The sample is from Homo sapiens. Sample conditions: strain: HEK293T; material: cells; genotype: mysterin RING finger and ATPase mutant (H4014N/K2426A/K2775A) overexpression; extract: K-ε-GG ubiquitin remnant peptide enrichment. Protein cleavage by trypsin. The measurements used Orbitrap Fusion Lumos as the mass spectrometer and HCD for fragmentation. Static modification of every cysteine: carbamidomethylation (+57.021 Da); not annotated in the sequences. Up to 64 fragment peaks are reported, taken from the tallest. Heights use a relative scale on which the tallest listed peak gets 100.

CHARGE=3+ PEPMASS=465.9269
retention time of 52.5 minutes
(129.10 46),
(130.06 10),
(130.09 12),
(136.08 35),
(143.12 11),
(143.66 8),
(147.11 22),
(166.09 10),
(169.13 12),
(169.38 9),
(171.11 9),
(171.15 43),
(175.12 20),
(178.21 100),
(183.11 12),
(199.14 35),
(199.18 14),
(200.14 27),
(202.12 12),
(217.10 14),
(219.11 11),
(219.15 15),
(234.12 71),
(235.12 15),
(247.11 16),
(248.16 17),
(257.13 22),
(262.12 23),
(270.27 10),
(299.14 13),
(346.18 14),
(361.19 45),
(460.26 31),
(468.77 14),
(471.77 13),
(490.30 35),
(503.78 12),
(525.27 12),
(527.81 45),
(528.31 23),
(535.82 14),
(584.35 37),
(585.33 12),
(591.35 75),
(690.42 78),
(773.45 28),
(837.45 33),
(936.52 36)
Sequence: NFVVVM(ox)VTK(gg)TK (0.99)
Modifications: oxidation on M6 and a diglycine remnant of ubiquitin on K9
Formula: C62H106N16O18S
Theoretical neutral mass: 1394.7592 Da
Precursor error: -0.2 ppm
Intensity explained: 54%
Cleavages seen: 9 of 10
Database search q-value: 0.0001
Protein match: UV excision repair protein RAD23 homolog A (RAD23A, P54725)
Location: 70-80
Species: Homo sapiens
Residues the ladder does not order: N1-F2
Fragment annotation: 690.42 [y5] | 591.35 [y4] | 234.12 [a2] | 129.10 [y1-H2O] | 361.19 [b3] | 171.15 [internal-VV-CO] | 936.52 [y7] | 490.30 [y3] | 199.14 [internal-VV] | 837.45 [y6] | 460.26 [b4] | 773.45 [y6-CH4SO] | 262.12 [b2] | 147.11 [y1] | 248.16 [y2] | 247.11 [internal-VM(ox)] | 346.18 [internal-VVM(ox)] | 130.09 [y1-NH3]